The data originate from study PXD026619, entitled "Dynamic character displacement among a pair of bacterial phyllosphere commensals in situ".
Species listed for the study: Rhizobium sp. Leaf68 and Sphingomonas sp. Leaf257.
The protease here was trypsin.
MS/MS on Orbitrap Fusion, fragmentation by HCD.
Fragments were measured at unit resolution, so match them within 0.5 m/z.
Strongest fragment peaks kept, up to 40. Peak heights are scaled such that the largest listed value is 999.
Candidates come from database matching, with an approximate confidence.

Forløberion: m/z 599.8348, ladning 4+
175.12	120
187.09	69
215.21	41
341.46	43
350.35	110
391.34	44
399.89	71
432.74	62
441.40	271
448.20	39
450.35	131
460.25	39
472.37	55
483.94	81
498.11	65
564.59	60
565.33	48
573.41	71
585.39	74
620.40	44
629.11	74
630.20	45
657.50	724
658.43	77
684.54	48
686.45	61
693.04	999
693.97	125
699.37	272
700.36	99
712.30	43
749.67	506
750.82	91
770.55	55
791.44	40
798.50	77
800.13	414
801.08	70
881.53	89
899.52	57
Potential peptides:
#1 IRAPFNVTIAGQNAAIEAIRDR (prob. 99%)
Mods: none; Elemental formula: C104H174N34O31; Bond coverage: 9 of 21; Protein match: Histidinol-phosphate aminotransferase (hisC, A0ABU5LQZ7); Precursor neutral mass: 2395.310 Da; Residues whose order the peaks leave open: I1-F5, Q12-A14, A15-D21
Interpreted peaks: 175.12 y1; 350.35 b6^2; 399.89 b7^2; 441.40 b8-H2O^2; 450.35 b8^2; 472.37 y8^2; 585.39 b5; 629.11 y11^2; 657.50 y12^2; 693.04 y13^2; 699.37 b6; 700.36 b6 iso1; 749.67 y14^2; 798.50 b7; 800.13 y15^2; 881.53 b8-H2O; 899.52 b8